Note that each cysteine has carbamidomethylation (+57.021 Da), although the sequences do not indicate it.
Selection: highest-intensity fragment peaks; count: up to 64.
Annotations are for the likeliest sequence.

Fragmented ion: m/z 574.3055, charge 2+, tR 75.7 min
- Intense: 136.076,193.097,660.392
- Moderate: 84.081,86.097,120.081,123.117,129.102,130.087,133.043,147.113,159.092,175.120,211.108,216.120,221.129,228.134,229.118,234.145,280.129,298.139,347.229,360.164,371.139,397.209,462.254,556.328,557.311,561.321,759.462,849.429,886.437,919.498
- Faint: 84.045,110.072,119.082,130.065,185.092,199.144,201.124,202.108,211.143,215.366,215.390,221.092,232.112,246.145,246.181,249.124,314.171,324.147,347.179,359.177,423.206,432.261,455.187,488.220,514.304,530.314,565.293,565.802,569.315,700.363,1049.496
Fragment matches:
84.081,imm(K-NH3)
86.097,imm(L/I)
129.102,y1-H2O
130.087,y1-NH3
133.043,imm(C(cam))
147.113,y1
201.124,a2
211.108,b2-H2O
229.118,b2
234.145,y2
314.171,int. VVD
347.229,y3
359.177,int. CVV
371.139,b3-H2O
462.254,y4
488.220,b4
561.321,y5
565.293,precursor-H2O²⁺
660.392,y6
759.462,y7
919.498,y8
Suggested sequence: (fo)-VTCVVVDISK (confidence 0.70) or VT(fo)CVVVDISK (confidence 0.15)
These differ only in where the modification sits.

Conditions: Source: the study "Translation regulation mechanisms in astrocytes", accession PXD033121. The sample under study is from Mus musculus. Protease: trypsin. Measured on Q Exactive HF (HCD).